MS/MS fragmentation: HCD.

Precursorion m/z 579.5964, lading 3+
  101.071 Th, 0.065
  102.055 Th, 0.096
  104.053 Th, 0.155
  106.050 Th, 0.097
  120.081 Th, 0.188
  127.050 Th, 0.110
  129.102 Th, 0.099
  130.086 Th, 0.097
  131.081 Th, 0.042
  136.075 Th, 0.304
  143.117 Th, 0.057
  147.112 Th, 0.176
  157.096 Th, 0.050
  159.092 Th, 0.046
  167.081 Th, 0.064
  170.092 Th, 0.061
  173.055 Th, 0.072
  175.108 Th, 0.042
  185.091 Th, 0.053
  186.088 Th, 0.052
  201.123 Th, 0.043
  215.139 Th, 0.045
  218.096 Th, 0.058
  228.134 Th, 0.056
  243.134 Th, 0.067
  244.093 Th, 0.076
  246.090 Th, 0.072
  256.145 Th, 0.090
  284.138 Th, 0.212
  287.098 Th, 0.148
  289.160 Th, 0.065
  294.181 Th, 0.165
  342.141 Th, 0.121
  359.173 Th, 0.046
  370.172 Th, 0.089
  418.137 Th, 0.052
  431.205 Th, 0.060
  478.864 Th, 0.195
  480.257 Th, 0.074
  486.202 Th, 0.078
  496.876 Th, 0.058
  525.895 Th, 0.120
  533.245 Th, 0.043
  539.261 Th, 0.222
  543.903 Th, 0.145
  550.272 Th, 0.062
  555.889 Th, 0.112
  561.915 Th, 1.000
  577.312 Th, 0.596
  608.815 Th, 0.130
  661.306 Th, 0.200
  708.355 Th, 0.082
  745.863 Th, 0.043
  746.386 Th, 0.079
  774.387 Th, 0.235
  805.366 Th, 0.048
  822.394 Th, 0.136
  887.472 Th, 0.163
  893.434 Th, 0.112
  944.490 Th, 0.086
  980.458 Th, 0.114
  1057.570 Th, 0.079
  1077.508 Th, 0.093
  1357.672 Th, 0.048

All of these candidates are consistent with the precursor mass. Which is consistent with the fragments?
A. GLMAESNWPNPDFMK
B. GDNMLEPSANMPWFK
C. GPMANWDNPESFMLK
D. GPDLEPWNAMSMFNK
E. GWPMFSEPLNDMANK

Answer: B
A count of matched b and y ions gives 1 for A, 14 for B, 1 for C, 4 for D and 2 for E.

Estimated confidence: very strong
Fragment annotation: immonium E at 102.055, immonium M at 104.053, immonium F at 120.081, y1-H2O at 129.102, y1-NH3 at 130.086, y1 at 147.112, immonium W at 159.092, b2 at 173.055, b3 at 287.098, y4^2 at 289.160, y2 at 294.181, internal NML at 359.173, internal PSAN at 370.172, b4 at 418.137, internal PWF at 431.205, y3 at 480.257, y9^2 at 539.261, y4 at 577.312, y5 at 708.355, y6-NH3 at 805.366, y6 at 822.394, y7 at 893.434, y8 at 980.458, y9 at 1077.508